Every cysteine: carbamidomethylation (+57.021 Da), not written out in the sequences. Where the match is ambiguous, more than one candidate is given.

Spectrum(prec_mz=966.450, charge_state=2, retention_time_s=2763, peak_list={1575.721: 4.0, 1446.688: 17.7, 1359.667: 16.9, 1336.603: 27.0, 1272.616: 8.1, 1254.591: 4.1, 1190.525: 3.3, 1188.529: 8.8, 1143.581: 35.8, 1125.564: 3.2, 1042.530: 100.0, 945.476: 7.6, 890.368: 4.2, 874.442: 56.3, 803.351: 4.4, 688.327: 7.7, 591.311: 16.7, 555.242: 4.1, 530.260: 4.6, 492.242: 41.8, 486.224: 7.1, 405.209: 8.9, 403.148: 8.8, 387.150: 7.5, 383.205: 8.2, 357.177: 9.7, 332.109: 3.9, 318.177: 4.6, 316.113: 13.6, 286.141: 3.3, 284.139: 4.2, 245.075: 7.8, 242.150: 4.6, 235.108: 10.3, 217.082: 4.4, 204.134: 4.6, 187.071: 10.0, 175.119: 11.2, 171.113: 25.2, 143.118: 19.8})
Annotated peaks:
y10 1042.53
y8 874.44
y5 492.24
y11 1143.58
b2 171.11
a2 143.12
y14 1446.69
y6 591.31
internal ADE 316.11
internal AD 187.07
b4 357.18
y4 405.21
internal ADES 403.15
internal PWV 383.21
y12 1272.62
internal DE 245.08
y9 945.48
b5 486.22
b3 242.15
y2 204.13
y3 318.18
internal ES 217.08
b9 890.37
internal PW 284.14
b6-H2O 555.24
y15 1575.72
internal DES 332.11
internal VAD 286.14
y11-H2O 1125.56
Assignment: AVADESSETPAPWVSSNGK [confident]
Modified residues: none | Chemical formula: C82H126N22O32 | Backbone bonds with an ion: 14 of 18 | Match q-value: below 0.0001 | Measured neutral mass: 1930.885 Da

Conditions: Derived from Microbacterium sp. Sample conditions: strain: HG3. The enzyme used for digestion was trypsin. The instrument was Q Exactive HF.